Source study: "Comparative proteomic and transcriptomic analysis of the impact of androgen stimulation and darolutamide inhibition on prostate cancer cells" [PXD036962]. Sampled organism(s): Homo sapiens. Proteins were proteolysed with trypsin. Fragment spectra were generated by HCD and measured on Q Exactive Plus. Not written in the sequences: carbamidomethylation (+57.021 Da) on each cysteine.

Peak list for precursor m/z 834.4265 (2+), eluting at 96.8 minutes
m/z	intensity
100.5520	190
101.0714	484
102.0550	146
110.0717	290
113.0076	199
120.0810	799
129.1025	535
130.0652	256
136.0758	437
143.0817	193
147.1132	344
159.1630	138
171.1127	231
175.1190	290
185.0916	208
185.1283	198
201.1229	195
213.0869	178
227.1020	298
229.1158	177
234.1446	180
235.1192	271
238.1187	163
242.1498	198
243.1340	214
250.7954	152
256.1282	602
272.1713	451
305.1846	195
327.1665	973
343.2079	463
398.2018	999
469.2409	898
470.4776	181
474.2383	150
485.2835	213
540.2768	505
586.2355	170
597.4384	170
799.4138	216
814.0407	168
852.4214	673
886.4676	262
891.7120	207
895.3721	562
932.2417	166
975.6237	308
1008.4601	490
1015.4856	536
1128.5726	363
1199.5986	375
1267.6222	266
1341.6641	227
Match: [Acetyl]-AAAAAAALESWQAAAPR, probability 0.99
Modified residues: acetylation on the N-terminus
Elemental formula: C73H114N22O23
Theoretical neutral mass: 1666.8427 Da
Precursor error: -2.6 ppm
Matched intensity: 49%
Source protein: SRR1-like protein (SRRD, Q9UH36)
Species: Homo sapiens
Precursor neutral mass: 1666.838 Da
Assigned peaks:
100.5520	190	unassigned
101.0714	484	imm Q
102.0550	146	imm E
110.0717	290	unassigned
113.0076	199	unassigned
120.0810	799	unassigned
129.1025	535	unassigned
130.0652	256	unassigned
136.0758	437	unassigned
143.0817	193	int AA
147.1132	344	unassigned
159.1630	138	unassigned
171.1127	231	unassigned
175.1190	290	y1
185.0916	208	b2
185.1283	198	int AL
201.1229	195	unassigned
213.0869	178	unassigned
227.1020	298	unassigned
229.1158	177	unassigned
234.1446	180	unassigned
235.1192	271	unassigned
238.1187	163	b3-18
242.1498	198	unassigned
243.1340	214	int LE
250.7954	152	unassigned
256.1282	602	b3
272.1713	451	y2
305.1846	195	unassigned
327.1665	973	b4
343.2079	463	y3
398.2018	999	b5
469.2409	898	b6
470.4776	181	unassigned
474.2383	150	unassigned
485.2835	213	y5
540.2768	505	b7
586.2355	170	unassigned
597.4384	170	unassigned
799.4138	216	y7
814.0407	168	unassigned
852.4214	673	unassigned
886.4676	262	y8
891.7120	207	unassigned
895.3721	562	unassigned
932.2417	166	unassigned
975.6237	308	unassigned
1008.4601	490	unassigned
1015.4856	536	y9
1128.5726	363	y10
1199.5986	375	y11
1267.6222	266	unassigned
1341.6641	227	unassigned